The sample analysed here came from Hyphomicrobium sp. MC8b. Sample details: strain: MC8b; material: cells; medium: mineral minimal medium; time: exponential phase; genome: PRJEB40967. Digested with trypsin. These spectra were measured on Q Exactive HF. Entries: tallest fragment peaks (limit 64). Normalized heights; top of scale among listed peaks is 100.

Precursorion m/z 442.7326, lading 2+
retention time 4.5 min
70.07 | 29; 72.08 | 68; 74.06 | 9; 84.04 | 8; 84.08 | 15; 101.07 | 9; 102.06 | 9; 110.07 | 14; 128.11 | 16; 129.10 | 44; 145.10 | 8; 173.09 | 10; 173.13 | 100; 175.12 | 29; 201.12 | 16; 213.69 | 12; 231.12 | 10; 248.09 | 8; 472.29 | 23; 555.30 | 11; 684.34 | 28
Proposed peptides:
#1 TVESGHVR (probable, 90%)
Modifications: none
Calculated monoisotopic mass: 883.4512 Da
Error: -0.6 ppm
Explained intensity: 61%
Cleavages seen: 3 of 7
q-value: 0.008
Measured neutral mass: 883.451 Da
Order taken from the database: T1-V2, S4-V7
Peak annotations: 175.12: y1 | 555.30: y5 | 684.34: y6 | 201.12: b2 | 74.06: a1 | 173.13: a2 | 72.08: immonium V | 84.04: immonium E-H2O | 102.06: immonium E | 110.07: immonium H